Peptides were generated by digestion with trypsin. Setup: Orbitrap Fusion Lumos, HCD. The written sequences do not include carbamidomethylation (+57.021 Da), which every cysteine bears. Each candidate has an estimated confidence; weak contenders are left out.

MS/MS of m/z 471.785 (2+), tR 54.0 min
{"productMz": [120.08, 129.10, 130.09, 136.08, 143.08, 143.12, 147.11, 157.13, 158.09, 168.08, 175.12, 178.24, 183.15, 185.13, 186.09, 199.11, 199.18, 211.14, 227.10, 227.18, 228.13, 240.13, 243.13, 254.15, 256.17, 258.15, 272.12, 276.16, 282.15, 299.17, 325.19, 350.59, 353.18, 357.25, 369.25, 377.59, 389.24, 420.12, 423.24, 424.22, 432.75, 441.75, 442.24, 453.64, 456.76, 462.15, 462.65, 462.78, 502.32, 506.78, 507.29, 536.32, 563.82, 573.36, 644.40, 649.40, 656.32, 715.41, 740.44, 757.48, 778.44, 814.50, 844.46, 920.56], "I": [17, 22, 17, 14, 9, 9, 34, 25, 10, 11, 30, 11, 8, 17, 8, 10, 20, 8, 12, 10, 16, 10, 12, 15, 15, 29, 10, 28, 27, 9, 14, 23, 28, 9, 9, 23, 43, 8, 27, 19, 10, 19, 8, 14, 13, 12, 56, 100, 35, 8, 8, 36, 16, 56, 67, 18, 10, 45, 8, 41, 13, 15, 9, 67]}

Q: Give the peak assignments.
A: 462.78 = precursor-18^2; 644.40 = y6; 573.36 = y5; 389.24 = y3; 757.48 = y7; 536.32 = b6-18; 502.32 = y4; 147.11 = y1; 258.15 = y2-18; 353.18 = b4-17; 276.16 = y2; 282.15 = b3-17; 423.24 = b5-18; 157.13 = int. LA-28; 129.10 = y1-18; 199.18 = int. IL-28; 424.22 = b5-17; 649.40 = b7-18; 185.13 = int. LA; 130.09 = y1-17; 256.17 = int. LAA; 814.50 = y8; 778.44 = b8-18; 243.13 = int. LE; 168.08 = b2-18; 227.18 = int. IL; 158.09 = a2; 299.17 = b3; 369.25 = int. LAAI; 143.08 = int. AA; 186.09 = b2

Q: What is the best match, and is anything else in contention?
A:
* QGLAAILEK	almost certain, 99%

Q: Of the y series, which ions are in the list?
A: y1, y2, y3, y4, y5, y6, y7 and y8.

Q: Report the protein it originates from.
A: Acetolactate synthase (Moth_2258, Q2RG94), residues 333 to 341 (shared; other genes: 2).